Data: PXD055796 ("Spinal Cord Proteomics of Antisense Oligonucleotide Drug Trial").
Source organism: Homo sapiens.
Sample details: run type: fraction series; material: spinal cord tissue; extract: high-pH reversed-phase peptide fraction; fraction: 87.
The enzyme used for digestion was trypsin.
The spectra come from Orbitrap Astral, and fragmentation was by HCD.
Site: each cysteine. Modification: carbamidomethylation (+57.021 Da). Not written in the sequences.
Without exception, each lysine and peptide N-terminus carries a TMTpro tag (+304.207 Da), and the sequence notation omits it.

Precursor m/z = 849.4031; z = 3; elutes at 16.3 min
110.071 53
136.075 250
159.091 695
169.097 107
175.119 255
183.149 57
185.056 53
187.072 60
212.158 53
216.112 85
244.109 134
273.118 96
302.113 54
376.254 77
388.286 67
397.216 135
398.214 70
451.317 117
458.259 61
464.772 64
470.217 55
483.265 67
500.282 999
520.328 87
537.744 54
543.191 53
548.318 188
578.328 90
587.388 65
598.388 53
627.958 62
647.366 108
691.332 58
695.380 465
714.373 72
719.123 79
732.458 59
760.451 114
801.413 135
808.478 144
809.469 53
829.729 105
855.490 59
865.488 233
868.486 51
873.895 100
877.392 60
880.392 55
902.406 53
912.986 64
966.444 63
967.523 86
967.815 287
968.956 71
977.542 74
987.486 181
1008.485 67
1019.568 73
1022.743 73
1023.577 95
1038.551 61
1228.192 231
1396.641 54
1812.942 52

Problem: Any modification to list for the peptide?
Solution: No, none to report.

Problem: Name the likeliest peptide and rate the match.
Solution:
1. GWFLGWDDDYWSVDPLDR, almost certain

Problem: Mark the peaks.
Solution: Y immonium = 136.075, W immonium = 159.091, y1 = 175.119, int GW-CO = 216.112, int GW = 244.109, y2-NH3 = 273.118, int WD = 302.113, y4-NH3 = 483.265, y4 = 500.282, a2 = 520.328, b2 = 548.318, b3 = 695.380, y6 = 714.373, y7 = 801.413, b4 = 808.478, b5 = 865.488, y8 = 987.486, b9 = 1396.641

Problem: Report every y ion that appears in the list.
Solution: y1, y4, y6, y7 and y8.

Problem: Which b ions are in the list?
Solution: b2, b3, b4, b5 and b9.